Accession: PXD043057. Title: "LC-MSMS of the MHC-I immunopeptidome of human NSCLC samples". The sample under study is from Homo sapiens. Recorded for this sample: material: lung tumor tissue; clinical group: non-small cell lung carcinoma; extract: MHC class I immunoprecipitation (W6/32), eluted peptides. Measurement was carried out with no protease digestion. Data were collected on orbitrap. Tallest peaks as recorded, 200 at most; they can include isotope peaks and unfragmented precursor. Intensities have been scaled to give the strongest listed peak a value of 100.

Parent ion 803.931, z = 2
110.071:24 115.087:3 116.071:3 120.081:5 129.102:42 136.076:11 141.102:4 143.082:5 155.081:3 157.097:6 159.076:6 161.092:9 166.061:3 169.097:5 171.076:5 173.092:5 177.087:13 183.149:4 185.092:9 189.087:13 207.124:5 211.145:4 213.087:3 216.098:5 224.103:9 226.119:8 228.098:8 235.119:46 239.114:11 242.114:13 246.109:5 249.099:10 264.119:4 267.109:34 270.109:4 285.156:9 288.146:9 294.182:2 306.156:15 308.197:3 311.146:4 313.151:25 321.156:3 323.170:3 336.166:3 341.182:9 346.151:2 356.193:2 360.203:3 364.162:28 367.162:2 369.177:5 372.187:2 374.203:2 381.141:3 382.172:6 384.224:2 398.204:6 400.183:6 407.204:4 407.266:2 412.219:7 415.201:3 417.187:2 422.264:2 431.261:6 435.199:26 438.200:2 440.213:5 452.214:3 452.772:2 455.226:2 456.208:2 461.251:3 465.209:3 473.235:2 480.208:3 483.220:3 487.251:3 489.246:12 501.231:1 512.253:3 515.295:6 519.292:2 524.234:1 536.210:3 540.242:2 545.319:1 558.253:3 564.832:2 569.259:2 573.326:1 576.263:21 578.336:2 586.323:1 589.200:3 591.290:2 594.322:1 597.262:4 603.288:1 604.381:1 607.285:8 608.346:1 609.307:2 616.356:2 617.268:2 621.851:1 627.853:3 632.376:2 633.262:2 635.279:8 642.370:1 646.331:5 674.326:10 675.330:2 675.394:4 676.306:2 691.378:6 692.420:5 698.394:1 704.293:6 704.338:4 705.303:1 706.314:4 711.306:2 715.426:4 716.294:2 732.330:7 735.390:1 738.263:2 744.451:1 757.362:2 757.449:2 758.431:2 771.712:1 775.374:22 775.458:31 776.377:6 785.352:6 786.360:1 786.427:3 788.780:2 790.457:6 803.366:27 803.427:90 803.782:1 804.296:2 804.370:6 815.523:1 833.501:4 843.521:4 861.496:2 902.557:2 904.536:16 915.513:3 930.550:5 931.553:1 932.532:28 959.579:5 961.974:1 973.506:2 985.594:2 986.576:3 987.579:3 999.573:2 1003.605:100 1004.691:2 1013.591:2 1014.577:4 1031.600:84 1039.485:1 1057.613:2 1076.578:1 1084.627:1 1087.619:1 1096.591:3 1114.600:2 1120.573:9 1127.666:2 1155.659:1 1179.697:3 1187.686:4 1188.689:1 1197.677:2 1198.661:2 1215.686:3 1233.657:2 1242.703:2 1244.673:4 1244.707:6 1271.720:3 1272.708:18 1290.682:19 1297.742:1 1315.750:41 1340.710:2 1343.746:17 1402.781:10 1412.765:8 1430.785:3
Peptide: TSKGLFRAAVPSGASTG (confident, 99%)
Monoisotopic mass: 1605.8475 Da
Share of listed intensity explained: 39%
Source protein: Alpha-enolase (ENO1, P06733)
Protein positions: 26-42
Taxon: Homo sapiens
Precursor neutral mass: 1605.847 Da
Fragment matches: immonium F 120.081 | y2-H2O 159.076 | a2 161.092 | b2-H2O 171.076 | y2 177.087 | b2 189.087 | int. SGA 216.098 | int. PSG-H2O 224.103 | int. PSG 242.114 | y3-H2O 246.109 | y3 264.119 | int. PSGA 313.151 | int. VPSG 341.182 | b4-H2O 356.193 | b4 374.203 | int. PSGAS 400.183 | int. PSGAST 501.231 | y7-H2O 558.253 | b11²⁺ 564.832 | y7 576.263 | b12²⁺ 608.346 | b13-H2O²⁺ 627.853 | b7 790.457 | a8 833.501 | b8 861.496 | a9 904.536 | b9-NH3 915.513 | b9 932.532 | y11 973.506 | a10 1003.605 | b10-H2O 1013.591 | b10-NH3 1014.577 | b10 1031.600 | y12 1120.573 | a12 1187.686 | a12 isotope 1188.689 | b12-H2O 1197.677 | b12-NH3 1198.661 | b12 1215.686 | y13 1233.657 | a13 1244.707 | b13 1272.708 | y14 1290.682 | a14 1315.750 | b14 1343.746 | a15 1402.781 | b15-H2O 1412.765 | b15 1430.785